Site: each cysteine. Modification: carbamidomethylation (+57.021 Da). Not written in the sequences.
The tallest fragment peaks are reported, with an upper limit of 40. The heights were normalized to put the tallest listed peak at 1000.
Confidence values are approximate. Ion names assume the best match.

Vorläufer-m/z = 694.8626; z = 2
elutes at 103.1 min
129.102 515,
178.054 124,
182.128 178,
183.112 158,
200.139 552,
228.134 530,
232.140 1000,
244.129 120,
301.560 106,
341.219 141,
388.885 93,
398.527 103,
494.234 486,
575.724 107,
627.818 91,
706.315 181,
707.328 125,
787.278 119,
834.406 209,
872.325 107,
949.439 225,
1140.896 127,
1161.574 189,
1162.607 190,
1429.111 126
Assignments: a2+ = 200.139; b2+ = 228.134; y2+ = 232.140; internal DK = 244.129; b3+ = 341.219; y4+ = 494.234; y6+ = 706.315; y7+ = 834.406; y8+ = 949.439; y10+ = 1161.574
Candidate: QVLVDKPDFN(+0.98)GR - 0.99
Theoretical neutral mass: 1387.7096 Da | Precursor mass error: +0.8 ppm | Source protein: ATP-dependent zinc metalloprotease FtsH (ftsH, P71408) | Position in protein: 336-347 | Measured neutral mass: 1387.711 Da | Order taken from the database: Q1-V2, P7-D8, F9-N10, G11-R12

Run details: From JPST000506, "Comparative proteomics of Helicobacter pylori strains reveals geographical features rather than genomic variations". Experimental condition: organism: Helicobacter pylori. The sample was digested using trypsin.